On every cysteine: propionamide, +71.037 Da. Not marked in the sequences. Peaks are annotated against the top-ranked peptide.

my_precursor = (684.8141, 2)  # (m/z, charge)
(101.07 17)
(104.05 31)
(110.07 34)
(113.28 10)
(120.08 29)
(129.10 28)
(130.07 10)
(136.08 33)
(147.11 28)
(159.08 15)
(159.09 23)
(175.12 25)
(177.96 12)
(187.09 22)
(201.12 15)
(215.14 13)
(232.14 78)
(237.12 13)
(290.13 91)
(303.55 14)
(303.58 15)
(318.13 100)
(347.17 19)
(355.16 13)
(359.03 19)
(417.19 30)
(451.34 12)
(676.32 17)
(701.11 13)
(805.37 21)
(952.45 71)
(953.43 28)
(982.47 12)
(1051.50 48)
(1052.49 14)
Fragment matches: 318.13 (b2); 290.13 (a2); 232.14 (y2); 1051.50 (y9); 104.05 (M immonium); 417.19 (b3); 120.08 (F immonium); 175.12 (y1); 159.09 (W immonium); 805.37 (y7); 347.17 (y3); 676.32 (y6); 201.12 (int. TV)
Peptide: MWVFEETVN[Deamidated]GR
Estimated confidence: confident
Molecular formula: C61H89N15O19S | Theoretical neutral mass: 1367.6180 Da | Precursor error: -3.2 ppm | Matched intensity: 54% | Cleavages seen: 7 of 10 | Stretches of unproven order: M1-W2, E6-V8

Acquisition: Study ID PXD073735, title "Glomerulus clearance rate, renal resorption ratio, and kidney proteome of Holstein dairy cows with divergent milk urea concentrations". Derived from Bos taurus. Sample details: strain: German Holstein; material: kidney cortex and medulla; medium: total mixed ration, 15% crude protein. Protease for the digest: trypsin. The mass spectrometer used for acquisition was Q Exactive HF.